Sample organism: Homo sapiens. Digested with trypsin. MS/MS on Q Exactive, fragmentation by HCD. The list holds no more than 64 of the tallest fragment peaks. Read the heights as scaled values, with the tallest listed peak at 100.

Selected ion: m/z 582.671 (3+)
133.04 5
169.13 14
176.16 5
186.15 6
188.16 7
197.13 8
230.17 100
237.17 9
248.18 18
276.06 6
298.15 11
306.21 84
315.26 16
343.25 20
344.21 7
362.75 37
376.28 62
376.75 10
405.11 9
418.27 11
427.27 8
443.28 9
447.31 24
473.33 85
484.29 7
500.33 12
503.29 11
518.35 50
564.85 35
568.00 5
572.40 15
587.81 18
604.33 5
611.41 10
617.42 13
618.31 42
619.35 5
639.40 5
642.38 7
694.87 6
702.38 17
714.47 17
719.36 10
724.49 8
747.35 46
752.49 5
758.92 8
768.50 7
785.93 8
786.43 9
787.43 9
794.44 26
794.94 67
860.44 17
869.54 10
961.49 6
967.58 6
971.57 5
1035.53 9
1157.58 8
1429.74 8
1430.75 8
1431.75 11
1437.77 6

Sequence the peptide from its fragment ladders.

Given a precursor m/z of 582.671 and a charge of 3+, the neutral mass equals 1744.991 Da.

y-ion series, C-terminus onward, starting at 19.018 (water plus a proton):
y1 376.28: +357.26 = K(+229.16)
y2 473.33: +97.05 = P
y3 572.40: +99.07 = V
Last y ion to MH+: 1173.60 = a stretch that the mass alone does not identify

b series, read from the N-terminus, starting from a proton (1.007):
b1 343.25: +342.24 = L/I with the terminal +229.16
b2 503.29: +160.04 = C(+57.02)
b3 618.31: +115.02 = D
b4 747.35: +129.04 = E
b5 860.44: +113.09 = L/I
b6 961.49: +101.05 = T

Between the cleavages of b 961.49 and y 572.40, by the precursor mass: 213.12 = possibly G + R, or N + V (order not shown)

So far the sequence reads (tmt)-LC(cam)DELT[gap 213.12]VPK(tmt), with masses in place of the unread parts. Leu and Ile weigh the same, so both are written L.

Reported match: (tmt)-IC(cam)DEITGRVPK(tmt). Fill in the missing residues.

Gap 213.12 -> GR (213.123)
Total: 1744.991 Da calculated, 1744.991 Da from the precursor.

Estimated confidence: near certain
Fragment annotation:
- 133.04: imm C(cam)
- 230.17: tag ion
- 237.17: y2^2
- 315.26: a1
- 343.25: b1
- 376.28: y1
- 405.11: internal C(cam)DE
- 473.33: y2
- 500.33: y7^2
- 503.29: b2
- 564.85: y8^2
- 572.40: y3
- 587.81: b8^2
- 618.31: b3
- 702.38: y10^2
- 719.36: a4
- 747.35: b4
- 768.50: y5-NH3
- 860.44: b5
- 869.54: y6-NH3
- 961.49: b6
- 1157.58: b8-NH3